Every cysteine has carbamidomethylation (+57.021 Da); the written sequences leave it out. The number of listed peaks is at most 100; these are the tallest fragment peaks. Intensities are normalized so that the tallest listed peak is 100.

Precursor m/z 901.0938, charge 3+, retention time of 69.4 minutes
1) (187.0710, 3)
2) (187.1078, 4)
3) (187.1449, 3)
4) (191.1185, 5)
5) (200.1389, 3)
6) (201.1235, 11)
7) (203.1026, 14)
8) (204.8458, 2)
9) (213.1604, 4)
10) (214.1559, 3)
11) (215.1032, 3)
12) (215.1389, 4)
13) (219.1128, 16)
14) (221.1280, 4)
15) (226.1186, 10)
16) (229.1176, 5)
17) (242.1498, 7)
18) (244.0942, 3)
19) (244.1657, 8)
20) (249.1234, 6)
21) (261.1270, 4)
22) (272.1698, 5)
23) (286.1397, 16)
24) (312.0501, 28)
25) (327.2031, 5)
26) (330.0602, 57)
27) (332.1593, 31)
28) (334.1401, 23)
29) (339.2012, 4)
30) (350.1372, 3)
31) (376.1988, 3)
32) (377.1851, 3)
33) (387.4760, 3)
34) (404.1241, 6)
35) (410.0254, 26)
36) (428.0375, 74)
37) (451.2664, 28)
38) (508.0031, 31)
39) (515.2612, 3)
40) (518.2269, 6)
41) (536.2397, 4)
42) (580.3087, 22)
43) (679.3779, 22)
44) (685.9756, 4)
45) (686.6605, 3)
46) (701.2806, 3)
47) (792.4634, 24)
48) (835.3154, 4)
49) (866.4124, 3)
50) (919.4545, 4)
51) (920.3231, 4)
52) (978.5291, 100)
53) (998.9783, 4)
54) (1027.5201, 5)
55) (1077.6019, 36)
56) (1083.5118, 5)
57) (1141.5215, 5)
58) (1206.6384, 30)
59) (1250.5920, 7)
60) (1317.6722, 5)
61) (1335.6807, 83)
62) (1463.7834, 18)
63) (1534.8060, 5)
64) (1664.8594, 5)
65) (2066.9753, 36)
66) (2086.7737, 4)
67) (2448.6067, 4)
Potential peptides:
- TTFADVAGCDEAKEEVGELVEYLR (0.99)
Mods: only the fixed ones
Calculated mass: 2700.2589 Da
Explained intensity: 62%
Bond coverage: 13 of 23
Order not shown by the fragments: F3-D5, A7-E11, G17-E18, Y22-R24
Marked peaks: 978.5291 (y8) | 1335.6807 (y11) | 2066.9753 (y18) | 1077.6019 (y9) | 332.1593 (b3-H2O) | 1206.6384 (y10) | 451.2664 (y3) | 792.4634 (y6) | 334.1401 (internal FAD) | 580.3087 (y4) | 679.3779 (y5) | 1463.7834 (y12) | 286.1397 (internal ADV) | 219.1128 (internal FA) | 203.1026 (b2) | 201.1235 (internal EV-CO) | 518.2269 (b5-H2O) | 249.1234 (internal TF) | 404.1241 (internal AGCD) | 1317.6722 (y11-H2O) | 1534.8060 (y13) | 191.1185 (internal FA-CO) | 229.1176 (internal EV) | 213.1604 (internal LV) | 536.2397 (b5) | 187.1078 (internal DV-CO) | 221.1280 (internal TF-CO) | 200.1389 (internal AK) | 187.0710 (internal AD) | 215.1032 (internal DV)

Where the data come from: The enzyme used for digestion was trypsin.